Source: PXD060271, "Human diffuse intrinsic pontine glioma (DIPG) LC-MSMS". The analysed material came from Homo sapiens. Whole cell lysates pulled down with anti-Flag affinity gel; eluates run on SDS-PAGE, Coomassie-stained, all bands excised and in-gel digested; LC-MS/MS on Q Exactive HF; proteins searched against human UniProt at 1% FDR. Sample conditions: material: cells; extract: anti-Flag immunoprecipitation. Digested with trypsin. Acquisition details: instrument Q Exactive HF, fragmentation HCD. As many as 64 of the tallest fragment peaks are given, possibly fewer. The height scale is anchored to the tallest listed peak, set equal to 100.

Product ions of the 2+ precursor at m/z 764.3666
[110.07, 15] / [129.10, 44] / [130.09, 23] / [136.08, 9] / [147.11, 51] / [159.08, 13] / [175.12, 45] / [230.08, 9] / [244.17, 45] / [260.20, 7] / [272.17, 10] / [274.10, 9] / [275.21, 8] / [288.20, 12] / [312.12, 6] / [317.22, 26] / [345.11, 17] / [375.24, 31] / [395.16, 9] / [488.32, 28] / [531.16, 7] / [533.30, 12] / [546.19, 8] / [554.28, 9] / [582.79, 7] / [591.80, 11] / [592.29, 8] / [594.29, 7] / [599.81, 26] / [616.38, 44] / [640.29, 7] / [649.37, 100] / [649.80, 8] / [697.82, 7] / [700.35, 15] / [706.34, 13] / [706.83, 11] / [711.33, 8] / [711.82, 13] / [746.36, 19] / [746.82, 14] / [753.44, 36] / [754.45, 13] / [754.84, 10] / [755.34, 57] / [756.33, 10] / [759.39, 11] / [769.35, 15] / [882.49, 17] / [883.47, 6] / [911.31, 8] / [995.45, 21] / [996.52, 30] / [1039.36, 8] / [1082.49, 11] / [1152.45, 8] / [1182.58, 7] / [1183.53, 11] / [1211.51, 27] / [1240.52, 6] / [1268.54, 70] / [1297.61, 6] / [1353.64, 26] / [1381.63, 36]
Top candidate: [+42.0106]-ASEGPREPESEGIK
How sure: firm, 99%
Mods: acetylation on the N-terminus
Mass error: -1.7 ppm
Intensity explained: 35%
Taxon: Homo sapiens
Residues whose order the peaks leave open: A1-E3, G4-E7, P8-E9
Marked peaks: 147.11 y1, 260.20 y2, 317.22 y3, 533.30 y5, 759.39 y7, 599.81 y11(2+), 769.35 b7, 995.45 b9, 1082.49 b10, 1211.51 b11, 1268.54 b12, 1381.63 b13, 129.10 y1-H2O, 130.09 y1-NH3, 312.12 b3-H2O, 1183.53 a11, 1353.64 a13, 274.10 int(SEG)